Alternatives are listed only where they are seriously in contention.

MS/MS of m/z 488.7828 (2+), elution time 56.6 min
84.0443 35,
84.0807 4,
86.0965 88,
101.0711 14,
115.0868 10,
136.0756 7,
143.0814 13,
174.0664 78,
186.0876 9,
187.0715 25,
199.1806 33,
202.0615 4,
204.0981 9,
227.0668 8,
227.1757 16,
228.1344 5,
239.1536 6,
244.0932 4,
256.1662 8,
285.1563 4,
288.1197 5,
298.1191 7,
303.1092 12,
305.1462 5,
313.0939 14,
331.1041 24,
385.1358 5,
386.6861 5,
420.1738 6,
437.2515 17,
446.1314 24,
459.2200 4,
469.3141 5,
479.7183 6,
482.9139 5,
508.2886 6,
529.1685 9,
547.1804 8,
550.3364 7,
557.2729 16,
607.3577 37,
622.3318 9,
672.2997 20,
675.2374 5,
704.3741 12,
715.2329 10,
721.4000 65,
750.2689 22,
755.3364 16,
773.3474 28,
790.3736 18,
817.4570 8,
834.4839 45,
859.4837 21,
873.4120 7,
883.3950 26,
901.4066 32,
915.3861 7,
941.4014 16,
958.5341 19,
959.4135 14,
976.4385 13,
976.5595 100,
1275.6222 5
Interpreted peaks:
precursor+ 976.5595
immonium L/I 86.0965
y6+ 721.4000
y7+ 834.4839
y5+ 607.3577
b8+ 859.4837
y3+ 437.2515
b2+ 143.0814
y6-NH3+ 704.3741
a2+ 115.0868
y7-NH3+ 817.4570
b3+ 256.1662
immonium Y 136.0756
y4+ 550.3364
int LNG 285.1563
Possible identities:
- AALNGLYRV, secure
PTMs: none; Monoisotopic mass: 975.5502 Da; Mass error: +0.9 ppm; Residues the ladder does not order: Y7-R8

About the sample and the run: Source species: Homo sapiens. Sample details: run type: fraction series; strain: SK-N-MC expressing HLA-A*02:01; material: cells; health: Ewing sarcoma; treatment: untreated; extract: HLA class I peptides (bb7.2 immunoprecipitation); fraction: 1. The peptides were analyzed without enzymatic digestion. Analysis was carried out on Orbitrap Fusion.